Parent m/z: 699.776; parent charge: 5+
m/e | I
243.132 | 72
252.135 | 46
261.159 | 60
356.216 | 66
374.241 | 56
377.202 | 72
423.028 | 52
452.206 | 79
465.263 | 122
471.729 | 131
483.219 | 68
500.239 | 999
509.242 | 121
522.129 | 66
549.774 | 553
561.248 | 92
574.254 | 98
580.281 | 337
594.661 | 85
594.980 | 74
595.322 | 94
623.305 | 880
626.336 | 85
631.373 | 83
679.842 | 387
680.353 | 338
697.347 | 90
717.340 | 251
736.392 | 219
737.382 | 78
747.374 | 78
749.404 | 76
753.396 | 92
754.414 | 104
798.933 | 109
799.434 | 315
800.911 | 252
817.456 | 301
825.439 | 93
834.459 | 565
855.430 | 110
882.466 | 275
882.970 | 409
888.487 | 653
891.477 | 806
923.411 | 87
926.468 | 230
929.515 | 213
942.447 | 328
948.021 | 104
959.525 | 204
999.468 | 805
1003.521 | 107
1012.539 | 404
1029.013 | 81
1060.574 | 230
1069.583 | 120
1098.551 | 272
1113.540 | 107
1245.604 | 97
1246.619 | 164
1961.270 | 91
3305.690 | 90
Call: EGETKAVKTVRTPGAAANLELIFVGPQHAGNYR [90%]
Modifications: none; Molecular formula: C154H248N46O47; Calculated mass: 3493.8430 Da; Matched intensity: 68%; Backbone bonds with an ion: 14 of 32; Species: Homo sapiens; Stretches of unproven order: E1-E3, T4-A16, P26-Q27, G30-R33
Peaks accounted for:
int. LE: 243.132
int. IF: 261.159
int. LEL: 356.216
int. LIF: 374.241
y8++: 471.729
y9++: 500.239
y4: 509.242
y10++: 549.774
y5: 580.281
b18+++: 594.661
y11++: 623.305
y12++: 679.842
b7-H2O: 697.347
y6: 717.340
y13++: 736.392
b15-H2O++: 754.414
b16++: 798.933
y14++: 800.911
b8-H2O: 825.439
b17++: 834.459
b18-H2O++: 882.466
b18-NH3++: 882.970
b18++: 891.477
y8: 942.447
b19++: 948.021
y9: 999.468
b20-H2O++: 1003.521
b20++: 1012.539
y30+++: 1060.574
y10: 1098.551
y11: 1245.604

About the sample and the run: Sample source (organism): Homo sapiens. Recorded for this sample: material: urine; method: MStern blot, Q Exactive, 75 min gradient, DDA. Protease used: trypsin. Dissociation method: HCD.